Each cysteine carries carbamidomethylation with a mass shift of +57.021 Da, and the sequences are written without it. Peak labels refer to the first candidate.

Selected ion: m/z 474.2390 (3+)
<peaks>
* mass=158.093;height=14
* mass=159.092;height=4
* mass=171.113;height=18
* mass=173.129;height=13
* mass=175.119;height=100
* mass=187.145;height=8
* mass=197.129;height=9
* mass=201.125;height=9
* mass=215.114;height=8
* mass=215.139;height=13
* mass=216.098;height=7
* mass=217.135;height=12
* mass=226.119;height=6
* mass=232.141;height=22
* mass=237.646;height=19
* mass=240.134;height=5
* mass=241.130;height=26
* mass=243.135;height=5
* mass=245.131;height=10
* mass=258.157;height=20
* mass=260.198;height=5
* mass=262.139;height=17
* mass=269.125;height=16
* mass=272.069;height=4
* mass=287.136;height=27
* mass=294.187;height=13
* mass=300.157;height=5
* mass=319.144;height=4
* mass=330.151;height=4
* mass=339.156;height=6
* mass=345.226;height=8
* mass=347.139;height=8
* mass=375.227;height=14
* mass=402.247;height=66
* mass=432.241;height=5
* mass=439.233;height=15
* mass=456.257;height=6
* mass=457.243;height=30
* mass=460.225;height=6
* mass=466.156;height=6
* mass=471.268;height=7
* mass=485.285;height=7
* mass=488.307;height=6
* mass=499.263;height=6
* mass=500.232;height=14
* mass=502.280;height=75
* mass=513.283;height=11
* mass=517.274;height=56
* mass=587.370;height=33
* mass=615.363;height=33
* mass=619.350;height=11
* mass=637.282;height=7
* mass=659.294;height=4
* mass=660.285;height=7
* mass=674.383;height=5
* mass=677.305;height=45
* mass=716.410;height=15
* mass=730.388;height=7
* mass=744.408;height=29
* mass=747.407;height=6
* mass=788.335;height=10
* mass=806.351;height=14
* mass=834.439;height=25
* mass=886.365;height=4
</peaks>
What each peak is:
175.119 y(1) +R
232.141 y(2) +G
345.226 y(3) +L
402.247 y(4) +G
517.274 y(5) +N[Deamidated]
677.305 y(6) +C
339.156 y(6)^2
806.351 y(7) +E
460.225 y(8)^2 +I
258.157 b(2) +TR
502.280 b(4) +PF
615.363 b(5) +I
744.408 b(6) +E
158.093 y(1)-17
215.114 y(2)-17
660.285 y(6)-17
788.335 y(7)-18
241.130 b(2)-17
587.370 a(5)
716.410 a(6)
171.113 internal GL
215.139 internal IE-28
217.135 internal PF-28
243.135 internal IE
245.131 internal PF
Match: TRPFIECN[Deamidated]GLGR - 99%
PTMs: deamidation on N8; Calculated mass: 1419.6929 Da; Matched intensity: 63%; Bond coverage: 9 of 11; Source protein: Collagen IV NC1 domain-containing protein (A0A8R2LTC3); Residues: 1693-1704; Species: Bombyx mori

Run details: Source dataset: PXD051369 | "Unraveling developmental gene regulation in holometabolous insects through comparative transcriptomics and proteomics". The sample is from Bombyx mori. Experimental condition: material: whole animal; time: pupa, day 3 post-pupation; stage: pupa. Peptides were produced with trypsin as the protease. Instrument used: Orbitrap Exploris 480. Fragmentation used: HCD.